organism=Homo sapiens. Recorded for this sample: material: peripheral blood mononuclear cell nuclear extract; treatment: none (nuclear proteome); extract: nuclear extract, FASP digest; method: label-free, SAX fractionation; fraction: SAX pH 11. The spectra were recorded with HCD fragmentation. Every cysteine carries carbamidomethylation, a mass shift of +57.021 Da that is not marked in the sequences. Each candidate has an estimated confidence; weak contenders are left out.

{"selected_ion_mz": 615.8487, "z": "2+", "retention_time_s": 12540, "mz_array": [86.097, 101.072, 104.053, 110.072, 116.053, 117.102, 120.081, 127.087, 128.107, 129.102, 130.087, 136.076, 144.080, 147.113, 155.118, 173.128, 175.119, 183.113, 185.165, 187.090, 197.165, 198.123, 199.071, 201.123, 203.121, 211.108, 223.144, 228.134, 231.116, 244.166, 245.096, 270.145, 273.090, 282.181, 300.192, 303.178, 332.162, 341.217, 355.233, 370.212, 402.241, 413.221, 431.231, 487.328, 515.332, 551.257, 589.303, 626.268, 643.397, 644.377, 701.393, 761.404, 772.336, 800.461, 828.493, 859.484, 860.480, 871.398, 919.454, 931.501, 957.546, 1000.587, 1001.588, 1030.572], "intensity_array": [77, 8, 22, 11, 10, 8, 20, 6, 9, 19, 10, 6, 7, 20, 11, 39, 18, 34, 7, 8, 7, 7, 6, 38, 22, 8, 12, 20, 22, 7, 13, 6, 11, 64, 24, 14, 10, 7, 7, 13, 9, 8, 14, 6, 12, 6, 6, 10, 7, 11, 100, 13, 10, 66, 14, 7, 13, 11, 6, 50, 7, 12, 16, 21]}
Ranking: {"VTVMVGELVGAR": "99%"}
Calculated monoisotopic mass: 1229.6802 Da; Cleavages seen: 9 of 11; Source protein: Nucleolar protein 58 (NOP58, Q9Y2X3)
Identified fragments: 86.097 immonium L/I; 104.053 immonium M; 173.128 a2+; 175.119 y1+; 183.113 b2-H2O+; 201.123 b2+; 203.121 int(VM-CO); 228.134 int(VGA); 231.116 int(VM); 282.181 b3-H2O+; 300.192 b3+; 303.178 y3+; 332.162 int(TVM); 341.217 int(LVGA); 402.241 y4+; 413.221 b4-H2O+; 431.231 b4+; 515.332 y5+; 644.377 y6+; 701.393 y7+; 800.461 y8+; 931.501 y9+; 1030.572 y10+